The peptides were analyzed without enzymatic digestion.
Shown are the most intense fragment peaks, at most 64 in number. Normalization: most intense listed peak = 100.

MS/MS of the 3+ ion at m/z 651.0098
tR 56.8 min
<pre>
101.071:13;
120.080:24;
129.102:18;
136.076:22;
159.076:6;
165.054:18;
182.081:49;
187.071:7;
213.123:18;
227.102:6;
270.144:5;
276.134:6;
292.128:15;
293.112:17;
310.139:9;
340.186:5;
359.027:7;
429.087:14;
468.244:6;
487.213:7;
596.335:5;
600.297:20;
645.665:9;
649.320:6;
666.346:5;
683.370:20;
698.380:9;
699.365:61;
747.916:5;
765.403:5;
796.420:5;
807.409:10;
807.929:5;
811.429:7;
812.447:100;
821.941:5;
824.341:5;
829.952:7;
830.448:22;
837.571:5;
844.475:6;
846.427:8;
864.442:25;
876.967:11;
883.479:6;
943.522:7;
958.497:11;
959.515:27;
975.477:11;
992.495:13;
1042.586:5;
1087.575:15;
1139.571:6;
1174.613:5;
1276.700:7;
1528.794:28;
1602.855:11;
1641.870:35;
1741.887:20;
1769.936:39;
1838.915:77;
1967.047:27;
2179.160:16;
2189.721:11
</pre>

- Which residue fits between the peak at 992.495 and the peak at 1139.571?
  It works out to 147.076, which fits phenylalanine (F) (residue mass 147.068).

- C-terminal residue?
  Y = tyrosine.

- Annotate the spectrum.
  182.081 y1 +Y, 310.139 y2 +Q, 649.320 y5 +PEI, 864.442 y7 +SK, 992.495 y8 +Q, 1139.571 y9 +F, 187.071 b2 +AD, 487.213 b5 +DGK, 600.297 b6 +I, 699.365 b7 +V, 812.447 b8 +I, 959.515 b9 +F, 1087.575 b10 +Q, 1174.613 b11 +S, 1528.794 b14 +KPE, 1641.870 b15 +I, 1769.936 b16 +Q, 292.128 y2-H2O, 293.112 y2-NH3, 846.427 y7-H2O, 975.477 y8-NH3, 876.967 b16-NH3++, 159.076 a2, 227.102 int. PE, 276.134 int. FQ, 340.186 int. PEI, 468.244 int. PEIQ, 101.071 imm(Q), 120.080 imm(F), 136.076 imm(Y)

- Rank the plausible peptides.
    ADDGKIVIFQSKPEIQY (prob. 0.99)

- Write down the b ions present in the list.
  b2, b5, b6, b7, b8, b9, b10, b11, b14, b15 and b16.